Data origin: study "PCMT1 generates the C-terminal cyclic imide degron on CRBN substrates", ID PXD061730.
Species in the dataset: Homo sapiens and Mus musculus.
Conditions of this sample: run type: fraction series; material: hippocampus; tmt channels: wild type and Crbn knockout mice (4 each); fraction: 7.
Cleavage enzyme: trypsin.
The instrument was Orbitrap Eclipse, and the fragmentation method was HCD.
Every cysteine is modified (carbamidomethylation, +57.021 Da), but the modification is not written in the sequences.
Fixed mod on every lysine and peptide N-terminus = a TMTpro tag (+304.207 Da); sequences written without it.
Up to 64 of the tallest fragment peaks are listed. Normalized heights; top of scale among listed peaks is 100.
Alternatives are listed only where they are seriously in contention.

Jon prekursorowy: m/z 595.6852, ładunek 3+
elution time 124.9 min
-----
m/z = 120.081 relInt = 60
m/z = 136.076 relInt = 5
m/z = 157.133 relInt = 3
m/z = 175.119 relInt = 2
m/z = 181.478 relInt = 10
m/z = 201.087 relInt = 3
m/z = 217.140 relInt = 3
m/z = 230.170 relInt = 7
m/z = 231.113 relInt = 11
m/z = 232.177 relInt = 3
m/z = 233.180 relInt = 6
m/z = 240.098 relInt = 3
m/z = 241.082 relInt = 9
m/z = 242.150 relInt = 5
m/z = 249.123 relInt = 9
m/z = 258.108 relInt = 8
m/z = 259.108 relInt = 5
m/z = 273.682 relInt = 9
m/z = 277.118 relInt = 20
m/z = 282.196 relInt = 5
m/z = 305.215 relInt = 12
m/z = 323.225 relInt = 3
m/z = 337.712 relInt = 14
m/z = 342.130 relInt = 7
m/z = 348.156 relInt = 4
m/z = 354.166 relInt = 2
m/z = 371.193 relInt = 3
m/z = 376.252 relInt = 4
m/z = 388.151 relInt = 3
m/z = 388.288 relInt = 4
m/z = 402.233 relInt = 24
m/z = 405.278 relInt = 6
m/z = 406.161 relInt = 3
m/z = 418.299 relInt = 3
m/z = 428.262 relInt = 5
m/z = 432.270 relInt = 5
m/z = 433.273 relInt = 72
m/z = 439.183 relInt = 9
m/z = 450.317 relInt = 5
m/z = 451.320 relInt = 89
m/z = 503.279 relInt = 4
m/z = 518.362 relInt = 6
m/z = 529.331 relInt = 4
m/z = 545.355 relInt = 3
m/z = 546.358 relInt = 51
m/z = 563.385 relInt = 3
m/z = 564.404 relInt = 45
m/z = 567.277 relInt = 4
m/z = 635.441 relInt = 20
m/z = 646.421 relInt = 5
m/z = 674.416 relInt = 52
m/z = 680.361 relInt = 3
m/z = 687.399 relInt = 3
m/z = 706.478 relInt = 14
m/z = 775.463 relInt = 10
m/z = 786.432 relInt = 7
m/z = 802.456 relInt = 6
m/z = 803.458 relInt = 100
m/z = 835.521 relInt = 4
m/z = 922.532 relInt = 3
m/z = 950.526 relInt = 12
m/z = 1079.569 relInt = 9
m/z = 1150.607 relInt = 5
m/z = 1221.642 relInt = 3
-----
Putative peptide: QLQEFEAAIK
Probability: 99%
Other candidates: none
Modifications: only the fixed ones
Chemical formula: C69[13C]14H135N15[15N]4O23
Theoretical neutral mass: 1784.0329 Da
Precursor mass error: +0.5 ppm
Matched intensity: 78%
Precursor neutral mass: 1784.034 Da
Assignments: 120.081 = immonium F, 201.087 = int(EA), 240.098 = int(QE-H2O), 242.150 = int(LQ), 249.123 = int(EF-CO), 258.108 = int(QE), 259.108 = int(EF-H2O), 277.118 = int(EF), 305.215 = intact tag, 348.156 = int(FEA), 371.193 = int(LQE), 388.151 = int(EFE-H2O), 405.278 = a1, 406.161 = int(EFE), 433.273 = b1, 451.320 = y1, 518.362 = a2, 529.331 = b2-NH3, 546.358 = b2, 564.404 = y2, 635.441 = y3, 646.421 = a3, 674.416 = b3, 706.478 = y4, 775.463 = a4, 786.432 = b4-NH3, 803.458 = b4, 835.521 = y5, 922.532 = a5, 950.526 = b5, 1079.569 = b6, 1150.607 = b7, 1221.642 = b8